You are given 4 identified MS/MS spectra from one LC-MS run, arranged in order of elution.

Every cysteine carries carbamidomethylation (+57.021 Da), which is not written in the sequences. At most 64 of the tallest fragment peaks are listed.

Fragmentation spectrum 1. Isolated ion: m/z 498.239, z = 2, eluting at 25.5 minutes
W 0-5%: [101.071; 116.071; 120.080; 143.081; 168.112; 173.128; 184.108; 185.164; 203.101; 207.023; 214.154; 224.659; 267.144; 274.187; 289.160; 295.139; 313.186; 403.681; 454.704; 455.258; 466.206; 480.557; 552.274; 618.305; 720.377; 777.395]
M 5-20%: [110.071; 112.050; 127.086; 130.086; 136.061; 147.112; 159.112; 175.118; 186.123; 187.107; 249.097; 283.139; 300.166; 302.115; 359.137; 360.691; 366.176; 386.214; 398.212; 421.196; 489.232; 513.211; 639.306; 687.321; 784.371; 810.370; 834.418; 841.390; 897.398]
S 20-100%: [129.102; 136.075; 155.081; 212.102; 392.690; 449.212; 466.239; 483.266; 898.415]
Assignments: {"y1": 175.12, "y3": 289.16, "y4": 386.21, "y5": 483.27, "y7": 687.32, "y8": 784.37, "y8++": 392.69, "y9": 841.39, "y9++": 421.20, "y10": 898.42, "b2": 155.08, "b3": 212.10, "b5": 366.18, "b6": 513.21, "y5-NH3": 466.24, "y8-CH4SO": 720.38, "y8-CH4SO++": 360.69, "y9-CH4SO": 777.40, "y10-CH4SO": 834.42, "b6-CH4SO": 449.21, "a2": 127.09, "a3": 184.11, "precursor-H2O++": 489.23, "int(PGM[+15.9949])": 302.12, "int(GPGM[+15.9949])": 359.14}
Ranked matches:
1. PGGPGM[+15.9949]PPGGR (99%)
Theoretical neutral mass: 994.4654 Da
Intensity explained: 66%
Species: Homo sapiens

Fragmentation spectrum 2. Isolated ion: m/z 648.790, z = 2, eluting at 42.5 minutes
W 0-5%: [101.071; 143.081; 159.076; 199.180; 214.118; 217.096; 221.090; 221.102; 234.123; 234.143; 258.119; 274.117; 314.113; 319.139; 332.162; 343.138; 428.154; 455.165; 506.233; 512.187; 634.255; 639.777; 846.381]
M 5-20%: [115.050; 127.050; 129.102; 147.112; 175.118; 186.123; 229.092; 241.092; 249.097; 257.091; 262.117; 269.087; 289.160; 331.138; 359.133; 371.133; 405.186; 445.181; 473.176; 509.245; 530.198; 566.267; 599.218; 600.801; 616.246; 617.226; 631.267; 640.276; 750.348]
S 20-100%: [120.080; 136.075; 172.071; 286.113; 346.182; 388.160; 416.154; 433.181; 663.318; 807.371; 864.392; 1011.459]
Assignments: {"y1": 175.12, "y3": 289.16, "y4": 346.18, "y5": 509.25, "y6": 566.27, "y7": 663.32, "y7++": 332.16, "y8": 750.35, "y9": 807.37, "y10": 864.39, "y11": 1011.46, "y11++": 506.23, "b2": 115.05, "b3": 172.07, "b4": 286.11, "b5": 433.18, "b8": 634.26, "y10-H2O": 846.38, "b4-NH3": 269.09, "b5-NH3": 416.15, "b6-NH3": 473.18, "b7-NH3": 530.20, "b8-H2O": 616.25, "b8-NH3": 617.23, "a4": 258.12, "a5": 405.19, "precursor-H2O++": 639.78, "precursor-NH3++": 640.28, "int(GY)": 221.09, "int(GGN)": 229.09, "int(NF-CO)": 234.12, "int(NF)": 262.12, "int(GNF)": 319.14, "Imm-F": 120.08, "Imm-Y": 136.08}
Ranked matches:
1. GGGNFGGSPGYGGGR (99%)
Theoretical neutral mass: 1295.5643 Da
Intensity explained: 76%
Species: Homo sapiens

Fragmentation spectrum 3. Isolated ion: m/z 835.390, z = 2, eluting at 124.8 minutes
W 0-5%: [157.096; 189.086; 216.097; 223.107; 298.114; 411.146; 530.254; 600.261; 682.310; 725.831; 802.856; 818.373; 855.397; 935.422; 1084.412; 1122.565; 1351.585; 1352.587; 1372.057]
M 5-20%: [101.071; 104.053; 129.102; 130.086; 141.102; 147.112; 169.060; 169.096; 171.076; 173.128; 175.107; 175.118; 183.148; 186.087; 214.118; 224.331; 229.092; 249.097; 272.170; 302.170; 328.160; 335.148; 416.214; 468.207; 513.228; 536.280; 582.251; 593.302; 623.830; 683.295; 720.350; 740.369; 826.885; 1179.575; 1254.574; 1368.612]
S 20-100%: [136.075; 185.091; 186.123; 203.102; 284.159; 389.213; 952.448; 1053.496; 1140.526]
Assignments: {"y1": 147.11, "y4": 389.21, "y5": 536.28, "y6": 593.30, "y7": 740.37, "y8": 855.40, "y9": 952.45, "y10": 1053.50, "y11": 1140.53, "y12": 1254.57, "y13": 1368.61, "b2": 203.10, "b3": 302.17, "b4": 416.21, "b5": 530.25, "y1-H2O": 129.10, "y1-NH3": 130.09, "y9-NH3": 935.42, "y13-NH3": 1351.59, "y14-NH3++": 725.83, "b2-H2O": 185.09, "b3-H2O": 284.16, "b5-NH3": 513.23, "b6-NH3": 600.26, "a2": 175.11, "precursor-NH3++": 826.89, "int(ST-H2O)": 171.08, "int(GQ)": 186.09, "int(VN-CO)": 186.12, "int(ST)": 189.09, "int(VN)": 214.12, "int(NN)": 229.09, "int(VNN)": 328.16, "Imm-Q": 101.07, "y13-NH3 M+1": 1352.59}
Ranked matches:
1. TTVNNSTPDFGFGGQK (99%)
Theoretical neutral mass: 1668.7744 Da
Intensity explained: 75%
Species: Homo sapiens

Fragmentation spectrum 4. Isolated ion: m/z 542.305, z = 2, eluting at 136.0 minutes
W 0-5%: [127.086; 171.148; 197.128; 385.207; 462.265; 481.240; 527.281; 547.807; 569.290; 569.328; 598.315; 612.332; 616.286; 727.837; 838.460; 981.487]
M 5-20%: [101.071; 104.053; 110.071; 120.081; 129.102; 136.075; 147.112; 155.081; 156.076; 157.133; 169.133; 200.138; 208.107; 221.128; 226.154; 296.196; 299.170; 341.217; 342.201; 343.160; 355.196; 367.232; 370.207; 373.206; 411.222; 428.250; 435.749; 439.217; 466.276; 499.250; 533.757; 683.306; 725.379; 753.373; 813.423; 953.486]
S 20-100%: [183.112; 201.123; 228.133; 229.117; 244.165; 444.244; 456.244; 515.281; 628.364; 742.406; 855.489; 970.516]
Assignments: {"y1": 147.11, "y2": 244.17, "y3": 373.21, "y4": 444.24, "y5": 515.28, "y6": 628.36, "y7": 742.41, "y8": 855.49, "y8++": 428.25, "y9": 970.52, "b2": 229.12, "b3": 342.20, "b4": 456.24, "b5": 569.33, "y1-H2O": 129.10, "y2-H2O": 226.15, "y3-H2O": 355.20, "y7-NH3": 725.38, "y8-NH3": 838.46, "y9-NH3": 953.49, "b4-NH3": 439.22, "a2": 201.12, "int(IN-CO)": 200.14, "int(IN)": 228.13, "int(NLA)": 299.17, "int(INL)": 341.22, "int(DIN)": 343.16, "int(NLAA)": 370.21, "int(LAAE)": 385.21}
Ranked matches:
1. LDINLAAEPK (99%)
Theoretical neutral mass: 1082.5972 Da
Intensity explained: 74%
Species: Homo sapiens

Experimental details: The origin of the sample is Homo sapiens. K562 nuclei, UV-crosslinked (0.4 J/cm2) or not; serial poly(A) capture, RNase digestion; trypsin; direct injection or SAX pH fractions (or SCX for nuclear/cytoplasmic proteomes); nanoLC C18 180 min, Q Exactive Plus, DDA top12. Sample conditions: strain: K562; material: nuclei; treatment: UV crosslinking; dose: 0.4 J/cm2 UVC; extract: serial poly(A) RNA interactome capture; method: nanoLC-MS/MS Q Exactive Plus, data-dependent; fraction: strong anion exchange pH 11. The data were collected using HCD fragmentation.